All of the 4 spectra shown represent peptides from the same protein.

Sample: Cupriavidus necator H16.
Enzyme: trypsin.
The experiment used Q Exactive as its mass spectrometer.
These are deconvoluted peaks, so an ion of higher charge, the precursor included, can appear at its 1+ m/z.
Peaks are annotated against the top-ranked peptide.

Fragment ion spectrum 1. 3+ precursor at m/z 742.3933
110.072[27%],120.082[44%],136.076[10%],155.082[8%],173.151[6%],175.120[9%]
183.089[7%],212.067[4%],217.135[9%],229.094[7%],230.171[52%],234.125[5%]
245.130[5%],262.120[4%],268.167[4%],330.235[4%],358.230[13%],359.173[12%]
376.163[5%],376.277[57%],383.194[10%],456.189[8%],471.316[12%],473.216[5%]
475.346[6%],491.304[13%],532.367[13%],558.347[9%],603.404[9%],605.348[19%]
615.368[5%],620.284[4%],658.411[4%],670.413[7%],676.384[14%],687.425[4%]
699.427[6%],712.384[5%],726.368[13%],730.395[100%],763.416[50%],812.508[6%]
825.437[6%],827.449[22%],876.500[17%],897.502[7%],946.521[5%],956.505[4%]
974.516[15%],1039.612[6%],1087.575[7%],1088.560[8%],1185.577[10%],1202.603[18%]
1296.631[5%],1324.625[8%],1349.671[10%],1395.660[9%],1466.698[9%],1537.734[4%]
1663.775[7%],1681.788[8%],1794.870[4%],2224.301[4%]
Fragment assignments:
imm F	120.082
internal PF-28	217.135
internal NN	229.094
whole tag	230.171
internal FN-28	234.125
internal PF	245.130
internal FN	262.120
a1	330.235
b1	358.230
internal PFN	359.173
internal FNN	376.163
y1	376.277
b2	471.316
internal PFNN	473.216
y2	491.304
b3	558.347
y3	605.348
b4	615.368
internal PFNNF	620.284
y4	676.384
b5-18	712.384
b5	730.395
y5	763.416
b6	827.449
y6	876.500
a7	946.521
b7-18	956.505
b7	974.516
b8	1088.560
b9-17	1185.577
b9	1202.603
b10	1349.671
Proposed sequence: (tmt)-QLSGDPFNNFISANDK(tmt)
Reliability: confident, 99%

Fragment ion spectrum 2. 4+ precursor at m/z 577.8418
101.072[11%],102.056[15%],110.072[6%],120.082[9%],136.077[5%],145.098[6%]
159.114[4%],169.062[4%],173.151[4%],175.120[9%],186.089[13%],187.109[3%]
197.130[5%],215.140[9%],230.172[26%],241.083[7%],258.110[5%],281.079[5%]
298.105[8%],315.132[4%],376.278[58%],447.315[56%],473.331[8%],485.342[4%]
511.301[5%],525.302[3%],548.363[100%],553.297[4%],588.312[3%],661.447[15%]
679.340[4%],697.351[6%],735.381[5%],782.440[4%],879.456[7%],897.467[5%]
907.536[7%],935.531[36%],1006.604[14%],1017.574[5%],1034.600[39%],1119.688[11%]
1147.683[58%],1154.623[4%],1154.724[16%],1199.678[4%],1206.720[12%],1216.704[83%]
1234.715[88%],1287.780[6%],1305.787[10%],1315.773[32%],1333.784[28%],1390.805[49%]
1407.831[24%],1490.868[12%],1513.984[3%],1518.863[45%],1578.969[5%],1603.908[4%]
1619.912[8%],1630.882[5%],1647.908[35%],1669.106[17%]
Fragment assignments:
imm Q	101.072
imm E	102.056
imm H	110.072
internal SV-28	159.114
internal GQ	186.089
internal SV	187.109
internal IT-18	197.130
internal IT	215.140
whole tag	230.172
internal QE	258.110
internal GQE	315.132
y1	376.278
y2	447.315
b2	485.342
y3	548.363
y4	661.447
a6	907.536
b6	935.531
a7	1006.604
b7-17	1017.574
b7	1034.600
a8	1119.688
b8	1147.683
a9	1206.720
b9-18	1216.704
b9	1234.715
a10	1305.787
b10-18	1315.773
b10	1333.784
b11	1390.805
a12	1490.868
b12	1518.863
a13	1619.912
b13-17	1630.882
b13	1647.908
Proposed sequence: (tmt)-VRHPSEVLSVGQEITAK(tmt)
Reliability: confident, 99%

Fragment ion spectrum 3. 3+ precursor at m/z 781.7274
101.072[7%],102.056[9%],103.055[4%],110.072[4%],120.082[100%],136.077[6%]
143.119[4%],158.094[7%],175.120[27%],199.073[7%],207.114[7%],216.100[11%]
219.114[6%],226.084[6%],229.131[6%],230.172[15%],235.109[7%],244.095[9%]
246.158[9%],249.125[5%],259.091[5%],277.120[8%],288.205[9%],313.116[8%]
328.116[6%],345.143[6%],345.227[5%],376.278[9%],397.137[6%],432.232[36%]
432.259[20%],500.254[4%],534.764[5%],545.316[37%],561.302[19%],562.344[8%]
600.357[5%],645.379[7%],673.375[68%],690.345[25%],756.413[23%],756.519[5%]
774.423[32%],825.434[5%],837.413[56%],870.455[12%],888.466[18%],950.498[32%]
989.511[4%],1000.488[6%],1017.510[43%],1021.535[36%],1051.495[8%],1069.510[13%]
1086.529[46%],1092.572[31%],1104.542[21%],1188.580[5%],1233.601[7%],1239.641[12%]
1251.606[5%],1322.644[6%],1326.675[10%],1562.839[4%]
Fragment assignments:
imm Q	101.072
imm E	102.056
imm F	120.082
y1-17	158.094
y1	175.120
internal SF-28	207.114
internal TN	216.100
internal FA	219.114
internal NE-18	226.084
y2-17	229.131
whole tag	230.172
internal SF	235.109
internal NE	244.095
y2	246.158
internal FE-28	249.125
internal EE	259.091
internal FE	277.120
internal TNE	345.143
y3	345.227
b2	432.232
y4	432.259
b3	545.316
y5	561.302
a4	645.379
b4	673.375
y6	690.345
b5-18	756.413
b5	774.423
y7	837.413
b6-18	870.455
b6	888.466
y8	950.498
a7	989.511
b7-17	1000.488
b7	1017.510
y9	1021.535
b8-18	1086.529
y10	1092.572
b8	1104.542
b9-18	1233.601
y11	1239.641
b9	1251.606
b10	1322.644
y12	1326.675
Proposed sequence: (tmt)-SDLQTNESFAALFEESVAR
Reliability: confident, 99%

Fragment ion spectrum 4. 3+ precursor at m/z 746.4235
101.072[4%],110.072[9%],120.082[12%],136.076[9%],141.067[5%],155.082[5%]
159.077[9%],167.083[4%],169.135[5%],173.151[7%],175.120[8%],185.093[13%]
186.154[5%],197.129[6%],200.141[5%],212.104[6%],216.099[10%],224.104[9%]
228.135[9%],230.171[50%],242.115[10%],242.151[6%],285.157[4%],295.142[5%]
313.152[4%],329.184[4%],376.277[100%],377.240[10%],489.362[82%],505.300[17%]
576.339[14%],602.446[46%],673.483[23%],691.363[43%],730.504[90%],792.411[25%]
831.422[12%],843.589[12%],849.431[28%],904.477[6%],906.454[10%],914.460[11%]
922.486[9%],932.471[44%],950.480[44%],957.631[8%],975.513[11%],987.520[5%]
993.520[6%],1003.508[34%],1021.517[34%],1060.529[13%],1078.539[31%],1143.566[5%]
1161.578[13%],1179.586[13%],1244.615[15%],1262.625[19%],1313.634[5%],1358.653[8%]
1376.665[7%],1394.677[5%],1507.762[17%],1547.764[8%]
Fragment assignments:
imm Q	101.072
imm F	120.082
internal TG-18	141.067
internal TG	159.077
internal NL-28	200.141
internal TN	216.099
internal NL	228.135
whole tag	230.171
internal LGA	242.151
internal NLG	285.157
internal TNL	329.184
y1	376.277
b1	377.240
y2	489.362
b2	505.300
b3	576.339
y3	602.446
y4	673.483
b4	691.363
y5	730.504
b5	792.411
b6-18	831.422
y6	843.589
b6	849.431
a7	922.486
b7-18	932.471
b7	950.480
y7	957.631
a8	993.520
b8-18	1003.508
b8	1021.517
b9-18	1060.529
b9	1078.539
b10-18	1161.578
b10	1179.586
b11-18	1262.625
b12-18	1376.665
b12	1394.677
b13	1507.762
b14-17	1547.764
Proposed sequence: (tmt)-FQADTGTAGTTNLGALLK(tmt)
Reliability: confident, 99%

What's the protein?
30S ribosomal protein S1 (rpsA, Q0KDH6).

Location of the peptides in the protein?
SDLQTNESFAALFEESVAR (2-20), VRHPSEVLSVGQEITAK (233-249), QLSGDPFNNFISANDK (440-455), FQADTGTAGTTNLGALLK (539-556).

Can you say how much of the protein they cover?
A total of 70 of 564 residues (12%).